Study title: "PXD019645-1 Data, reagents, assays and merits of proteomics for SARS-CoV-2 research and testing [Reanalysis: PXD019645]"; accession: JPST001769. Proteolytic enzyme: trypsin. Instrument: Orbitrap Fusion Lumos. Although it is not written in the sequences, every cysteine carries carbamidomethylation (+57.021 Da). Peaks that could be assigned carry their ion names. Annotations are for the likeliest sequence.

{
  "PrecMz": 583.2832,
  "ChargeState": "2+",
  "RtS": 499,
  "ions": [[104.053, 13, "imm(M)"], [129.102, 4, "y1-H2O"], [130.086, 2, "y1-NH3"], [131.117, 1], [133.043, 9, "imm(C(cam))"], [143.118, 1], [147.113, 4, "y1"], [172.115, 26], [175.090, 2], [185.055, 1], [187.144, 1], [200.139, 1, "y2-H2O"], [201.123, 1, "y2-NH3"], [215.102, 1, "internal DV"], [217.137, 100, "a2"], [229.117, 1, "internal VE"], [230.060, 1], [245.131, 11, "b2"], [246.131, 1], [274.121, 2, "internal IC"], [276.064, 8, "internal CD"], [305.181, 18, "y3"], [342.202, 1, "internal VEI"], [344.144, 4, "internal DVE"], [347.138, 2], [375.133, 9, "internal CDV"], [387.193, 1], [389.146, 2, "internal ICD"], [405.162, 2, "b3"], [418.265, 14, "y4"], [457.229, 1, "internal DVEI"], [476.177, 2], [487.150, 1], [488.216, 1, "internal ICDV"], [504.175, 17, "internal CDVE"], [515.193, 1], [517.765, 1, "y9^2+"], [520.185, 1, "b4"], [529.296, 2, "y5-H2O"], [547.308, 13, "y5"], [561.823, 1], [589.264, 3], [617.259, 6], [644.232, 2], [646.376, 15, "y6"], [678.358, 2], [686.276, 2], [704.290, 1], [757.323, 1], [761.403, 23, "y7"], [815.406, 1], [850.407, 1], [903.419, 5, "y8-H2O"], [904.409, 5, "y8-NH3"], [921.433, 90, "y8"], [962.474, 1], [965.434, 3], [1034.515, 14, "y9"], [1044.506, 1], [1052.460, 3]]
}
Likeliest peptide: MICDVEISAK
Estimated probability: 0.99
Modified residues: only the fixed ones | Mass error: -0.0 ppm | Bond coverage: 8 of 9 | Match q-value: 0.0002 | Residues whose order the peaks leave open: S8-A9